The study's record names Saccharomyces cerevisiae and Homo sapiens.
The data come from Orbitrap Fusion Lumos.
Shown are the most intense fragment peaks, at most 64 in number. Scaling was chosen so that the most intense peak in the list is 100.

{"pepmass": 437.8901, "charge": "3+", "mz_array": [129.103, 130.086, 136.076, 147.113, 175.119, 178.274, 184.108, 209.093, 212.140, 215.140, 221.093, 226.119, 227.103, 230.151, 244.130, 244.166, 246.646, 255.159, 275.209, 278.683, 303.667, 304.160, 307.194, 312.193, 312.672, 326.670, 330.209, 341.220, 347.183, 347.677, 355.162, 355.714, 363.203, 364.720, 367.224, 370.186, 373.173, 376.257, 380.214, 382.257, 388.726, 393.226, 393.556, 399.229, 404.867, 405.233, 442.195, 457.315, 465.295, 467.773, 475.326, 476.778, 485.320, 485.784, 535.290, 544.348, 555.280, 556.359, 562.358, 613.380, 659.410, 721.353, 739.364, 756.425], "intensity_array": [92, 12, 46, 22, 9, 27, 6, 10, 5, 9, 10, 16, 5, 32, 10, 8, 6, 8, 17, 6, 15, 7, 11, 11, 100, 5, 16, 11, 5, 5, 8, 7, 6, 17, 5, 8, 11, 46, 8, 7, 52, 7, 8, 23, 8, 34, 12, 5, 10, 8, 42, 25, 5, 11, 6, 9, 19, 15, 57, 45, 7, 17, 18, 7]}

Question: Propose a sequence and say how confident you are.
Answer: DKEIS(+79.97)PSVTKK
Probability correct: 0.99

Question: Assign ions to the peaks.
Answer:
| m/z | ion |
|---|---|
| 129.103 | y1-H2O |
| 130.086 | y1-NH3 |
| 147.113 | y1 |
| 226.119 | b2-H2O |
| 227.103 | b2-NH3 |
| 244.130 | b2 |
| 275.209 | y2 |
| 326.670 | b6-H3PO4++ |
| 330.209 | y6++ |
| 355.162 | b3-H2O |
| 364.720 | y7-H3PO4++ |
| 370.186 | b7-H3PO4++ |
| 373.173 | b3 |
| 376.257 | y3 |
| 405.233 | parent-H3PO4+++ |
| 457.315 | y4-H2O |
| 475.326 | y4 |
| 485.784 | y9-H3PO4++ |
| 544.348 | y5-H2O |
| 555.280 | b5-H3PO4 |
| 562.358 | y5 |
| 659.410 | y6 |
| 739.364 | b7-H3PO4 |

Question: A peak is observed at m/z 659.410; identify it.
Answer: Assignment for m/z 659.410: y6, i.e. the last 6 residues (PSVTKK), charge 1+.

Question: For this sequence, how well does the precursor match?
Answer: Compared with the calculated m/z (437.8900), the error amounts to +0.1 ppm.

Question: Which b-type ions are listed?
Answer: b2 and b3.